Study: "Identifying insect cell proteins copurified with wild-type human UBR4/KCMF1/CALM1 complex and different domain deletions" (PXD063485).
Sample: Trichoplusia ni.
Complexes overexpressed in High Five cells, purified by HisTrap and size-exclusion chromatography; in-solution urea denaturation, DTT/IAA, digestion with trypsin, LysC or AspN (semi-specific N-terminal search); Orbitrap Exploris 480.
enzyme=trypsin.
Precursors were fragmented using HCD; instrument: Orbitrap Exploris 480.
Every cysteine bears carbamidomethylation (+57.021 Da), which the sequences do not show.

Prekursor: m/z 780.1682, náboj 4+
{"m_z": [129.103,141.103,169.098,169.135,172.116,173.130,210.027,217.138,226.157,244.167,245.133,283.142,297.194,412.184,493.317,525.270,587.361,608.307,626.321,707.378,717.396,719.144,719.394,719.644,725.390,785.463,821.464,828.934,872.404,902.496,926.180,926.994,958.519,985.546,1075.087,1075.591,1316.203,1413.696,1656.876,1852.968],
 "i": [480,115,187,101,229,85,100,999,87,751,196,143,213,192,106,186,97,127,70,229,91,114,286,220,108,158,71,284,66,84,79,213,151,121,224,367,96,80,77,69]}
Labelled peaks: 129.103: y(1)-H2O; 141.103: int PA-CO; 169.098: int PA; 217.138: a(2); 226.157: y(2)-H2O; 244.167: y(2); 245.133: b(2); 283.142: int PAN; 297.194: int PAK; 412.184: int PANE; 493.317: int PAKPV; 525.270: int PANEL; 587.361: y(5); 626.321: int PANELT; 707.378: y(13)-NH3++; 719.144: y(27)++++; 719.394: y(27)++++ 13C; 719.644: y(27)++++ 13C2; 785.463: y(7); 821.464: y(23)+++; 828.934: y(15)++; 902.496: y(25)+++; 926.180: y(26)+++; 926.994: y(17)++; 958.519: y(27)+++; 985.546: y(9); 1075.087: y(20)++; 1075.591: y(20)++ 13C; 1656.876: y(15); 1852.968: y(17)
Proposed peptide: MLPANELTVPAKPVPEETSKAEPTPFVPK
How sure: 90%
Modified residues: none; Precursor error: -1.0 ppm; Intensity explained: 86%; Backbone bonds with an ion: 11 of 28; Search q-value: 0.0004; From protein: Eukaryotic translation initiation factor 4 gamma 3 isoform X1 (LOC113495640, A0A7E5VPR5); Protein positions: 822-850; Organism: Trichoplusia ni